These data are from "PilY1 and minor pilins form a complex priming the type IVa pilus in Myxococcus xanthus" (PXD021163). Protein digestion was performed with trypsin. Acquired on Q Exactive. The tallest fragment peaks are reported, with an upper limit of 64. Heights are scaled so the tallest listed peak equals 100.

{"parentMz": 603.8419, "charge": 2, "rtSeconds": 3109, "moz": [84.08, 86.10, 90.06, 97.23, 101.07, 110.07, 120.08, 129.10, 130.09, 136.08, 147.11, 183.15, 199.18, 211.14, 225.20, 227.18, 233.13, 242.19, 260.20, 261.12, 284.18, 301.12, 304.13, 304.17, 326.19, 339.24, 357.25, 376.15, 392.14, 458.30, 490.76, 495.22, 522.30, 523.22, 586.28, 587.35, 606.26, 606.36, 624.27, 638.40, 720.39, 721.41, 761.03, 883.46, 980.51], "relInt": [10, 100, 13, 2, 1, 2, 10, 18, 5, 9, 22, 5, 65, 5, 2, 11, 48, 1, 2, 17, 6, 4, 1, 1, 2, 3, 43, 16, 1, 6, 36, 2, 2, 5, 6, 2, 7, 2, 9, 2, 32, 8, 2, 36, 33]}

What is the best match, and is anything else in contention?
LIPYDFTPLK - 99%

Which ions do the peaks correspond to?
imm K-NH3 84.08, imm L/I 86.10, imm F 120.08, y1-H2O+ 129.10, y1-NH3+ 130.09, imm Y 136.08, y1+ 147.11, internal IP-CO 183.15, a2+ 199.18, internal IP 211.14, b2+ 227.18, internal PY-CO 233.13, y2-H2O+ 242.19, y2+ 260.20, internal PY 261.12, y3-H2O+ 339.24, y3+ 357.25, internal PYD 376.15, y4+ 458.30, y8++ 490.76, internal PYDF 523.22, y5-H2O+ 587.35, internal PYDFT 624.27, y6+ 720.39, y7+ 883.46, y8+ 980.51

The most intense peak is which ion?
The identity of the m/z 86.10 peak is imm L/I: the immonium ion of leucine or isoleucine.

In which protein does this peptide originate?
5'-nucleotidase family protein (MXAN_2661, Q1D8Z3), residues 47 to 56.